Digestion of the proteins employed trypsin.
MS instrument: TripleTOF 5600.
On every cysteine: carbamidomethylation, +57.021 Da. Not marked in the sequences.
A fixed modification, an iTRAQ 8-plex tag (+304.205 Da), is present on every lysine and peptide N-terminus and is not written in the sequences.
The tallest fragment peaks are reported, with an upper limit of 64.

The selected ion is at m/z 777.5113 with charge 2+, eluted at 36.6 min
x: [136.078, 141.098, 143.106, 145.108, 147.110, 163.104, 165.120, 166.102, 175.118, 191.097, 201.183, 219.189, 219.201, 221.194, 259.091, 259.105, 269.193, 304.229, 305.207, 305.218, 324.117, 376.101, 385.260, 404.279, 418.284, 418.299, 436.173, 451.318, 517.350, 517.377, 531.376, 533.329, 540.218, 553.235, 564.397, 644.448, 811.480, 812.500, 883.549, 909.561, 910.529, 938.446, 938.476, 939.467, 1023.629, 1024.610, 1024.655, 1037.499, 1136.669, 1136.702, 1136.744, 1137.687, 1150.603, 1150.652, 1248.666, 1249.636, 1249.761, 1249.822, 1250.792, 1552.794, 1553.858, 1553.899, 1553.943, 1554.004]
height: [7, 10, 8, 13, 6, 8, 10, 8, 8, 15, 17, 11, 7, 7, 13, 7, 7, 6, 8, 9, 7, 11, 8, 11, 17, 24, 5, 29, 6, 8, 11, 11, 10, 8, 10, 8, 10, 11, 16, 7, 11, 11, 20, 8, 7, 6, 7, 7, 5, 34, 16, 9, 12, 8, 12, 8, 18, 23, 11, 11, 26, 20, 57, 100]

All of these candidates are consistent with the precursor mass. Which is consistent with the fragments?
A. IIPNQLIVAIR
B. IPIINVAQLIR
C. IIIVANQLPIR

C fits best.

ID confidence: confident
Annotation: precursor (1554.004), y10 (1136.702), b1 (418.299), b9-17 (1249.761), y8 (910.529), b2 (531.376), y7 (811.480), y1 (175.118), y3 (385.260), y9 (1023.629)